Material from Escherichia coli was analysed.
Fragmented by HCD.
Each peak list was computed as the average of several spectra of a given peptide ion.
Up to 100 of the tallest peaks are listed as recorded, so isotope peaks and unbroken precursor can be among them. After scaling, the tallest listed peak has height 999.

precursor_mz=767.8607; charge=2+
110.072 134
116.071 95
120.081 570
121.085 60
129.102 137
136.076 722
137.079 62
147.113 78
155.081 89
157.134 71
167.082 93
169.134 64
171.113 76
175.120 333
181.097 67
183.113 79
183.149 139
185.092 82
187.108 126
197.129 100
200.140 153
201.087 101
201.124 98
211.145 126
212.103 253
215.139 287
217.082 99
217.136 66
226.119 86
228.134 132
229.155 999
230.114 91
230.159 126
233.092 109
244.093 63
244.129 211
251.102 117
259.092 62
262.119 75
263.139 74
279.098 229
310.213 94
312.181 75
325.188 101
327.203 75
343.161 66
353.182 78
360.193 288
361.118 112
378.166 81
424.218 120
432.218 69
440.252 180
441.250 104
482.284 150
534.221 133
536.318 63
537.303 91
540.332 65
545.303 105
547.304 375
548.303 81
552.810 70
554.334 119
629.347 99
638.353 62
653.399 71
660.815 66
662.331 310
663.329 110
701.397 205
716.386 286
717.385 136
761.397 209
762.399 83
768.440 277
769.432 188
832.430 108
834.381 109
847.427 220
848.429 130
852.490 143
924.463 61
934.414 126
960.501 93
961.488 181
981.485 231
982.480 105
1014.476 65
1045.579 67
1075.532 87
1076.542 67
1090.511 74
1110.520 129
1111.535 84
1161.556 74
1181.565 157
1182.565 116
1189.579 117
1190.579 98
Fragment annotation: Imm-F (120.08), y1 (175.12), y6 (716.39), y7 (847.43), y4 (482.28), y6 M+1 (717.39), Imm-H (110.07), y7 M+1 (848.43), a2 (187.11), y7^2+ (424.22), y10 (1189.58), y5 (629.35), y10 M+1 (1190.58), y8 (960.50), y9 (1075.53), y2 (312.18), y9 M+1 (1076.54), y11^2+ (660.82), Imm-F M+1 (121.09)
Call: DVMNDLMSFGIHR, confident, 99%
Elemental formula: C65H103N19O20S2
Monoisotopic mass: 1533.7068 Da
Matched intensity: 21%
Protein: Ubiquinone/menaquinone biosynthesis C-methyltransferase UbiE (ubiE, P0A887)
Species: Escherichia coli
Order taken from the database: D1-V2, G10-I11